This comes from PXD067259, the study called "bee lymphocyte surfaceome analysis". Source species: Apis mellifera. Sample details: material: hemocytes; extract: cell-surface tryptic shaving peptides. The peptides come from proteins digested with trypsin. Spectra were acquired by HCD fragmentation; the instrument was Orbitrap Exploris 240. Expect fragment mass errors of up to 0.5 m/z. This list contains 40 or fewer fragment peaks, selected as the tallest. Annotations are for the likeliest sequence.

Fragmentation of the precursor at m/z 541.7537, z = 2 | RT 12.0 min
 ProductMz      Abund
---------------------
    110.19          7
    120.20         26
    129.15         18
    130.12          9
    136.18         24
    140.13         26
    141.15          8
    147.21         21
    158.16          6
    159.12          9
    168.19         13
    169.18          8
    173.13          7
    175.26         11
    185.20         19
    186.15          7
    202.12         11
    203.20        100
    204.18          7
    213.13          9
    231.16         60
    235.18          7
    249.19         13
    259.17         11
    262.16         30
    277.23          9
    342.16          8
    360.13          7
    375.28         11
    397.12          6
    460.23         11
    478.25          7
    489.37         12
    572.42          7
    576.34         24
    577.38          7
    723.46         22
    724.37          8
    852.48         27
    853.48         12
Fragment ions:
120.20  imm(F)
129.15  y1-H2O
147.21  y1
203.20  a2
213.13  b2-H2O
231.16  b2
262.16  y2
342.16  b3-H2O
360.13  b3
375.28  y3
489.37  y4
576.34  y5 or b5-H2O
723.46  y6
724.37  y6 13C
852.48  y7
853.48  y7 13C
First choice: TEEFSNIDK
Match probability: 0.99
PTMs: none | Formula: C46H71N11O19 | Calculated mass: 1081.4928 Da | Matched intensity: 61% | Bond coverage: 6 of 8 | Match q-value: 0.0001 | From protein: Enolase-phosphatase E1 (LOC411809, A0A7M7L4F2) | Protein positions: 452-460 | Taxon: Apis mellifera | Measured neutral mass: 1081.493 Da | Order taken from the database: T1-E2, F4-S5